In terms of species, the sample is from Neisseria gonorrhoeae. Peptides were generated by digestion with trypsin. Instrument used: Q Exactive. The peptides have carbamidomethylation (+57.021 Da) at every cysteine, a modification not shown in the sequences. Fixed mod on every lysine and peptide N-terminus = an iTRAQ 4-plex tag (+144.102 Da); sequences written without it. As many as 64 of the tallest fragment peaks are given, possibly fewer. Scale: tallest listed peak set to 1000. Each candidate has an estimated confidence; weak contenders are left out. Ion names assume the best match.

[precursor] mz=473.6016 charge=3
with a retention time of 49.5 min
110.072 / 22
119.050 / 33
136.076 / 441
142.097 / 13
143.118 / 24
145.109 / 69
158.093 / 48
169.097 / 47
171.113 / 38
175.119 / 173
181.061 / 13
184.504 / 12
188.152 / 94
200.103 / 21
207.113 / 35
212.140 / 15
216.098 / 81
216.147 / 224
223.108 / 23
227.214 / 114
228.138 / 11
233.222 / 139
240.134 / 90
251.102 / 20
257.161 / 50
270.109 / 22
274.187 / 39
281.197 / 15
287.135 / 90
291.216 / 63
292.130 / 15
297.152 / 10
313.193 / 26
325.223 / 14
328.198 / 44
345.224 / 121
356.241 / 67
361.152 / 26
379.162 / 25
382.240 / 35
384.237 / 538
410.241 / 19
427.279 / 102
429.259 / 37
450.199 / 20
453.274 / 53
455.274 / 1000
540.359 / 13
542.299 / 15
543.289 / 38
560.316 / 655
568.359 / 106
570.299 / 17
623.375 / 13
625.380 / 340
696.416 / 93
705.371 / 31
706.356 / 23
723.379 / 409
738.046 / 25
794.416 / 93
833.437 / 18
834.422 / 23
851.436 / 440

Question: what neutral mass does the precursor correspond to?
M = (m/z − 1.00728) × 3 = 1417.783 Da.

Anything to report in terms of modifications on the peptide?
Negative.

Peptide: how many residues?
Residue count: 13.

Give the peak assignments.
y1 (175.12) | y2 (274.19) | y3 (345.22) | y5 (560.32) | y6 (723.38) | y7 (794.42) | y8 (851.44) | b1 (216.15) | b3 (384.24) | b4 (455.27) | b5 (568.36) | b6 (625.38) | b7 (696.42) | y1-NH3 (158.09) | y2-NH3 (257.16) | y3-NH3 (328.20) | y5-NH3 (543.29) | y6-H2O (705.37) | y6-NH3 (706.36) | a1 (188.15) | a3 (356.24) | a4 (427.28) | a5 (540.36) | IG-CO internal (143.12) | PA internal (169.10) | IG internal (171.11) | QA internal (200.10) | SQ internal (216.10) | YS-CO internal (223.11) | PAA internal (240.13) | YS internal (251.10) | SQA internal (287.14) | GAY internal (292.13) | YSQ-H2O internal (361.15) | YSQ internal (379.16) | PAAIG internal (410.24) | AYSQ internal (450.20) | Imm-Y (136.08) | intact tag (145.11)

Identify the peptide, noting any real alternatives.
APAAIGAYSQAVR
How sure: high, 99%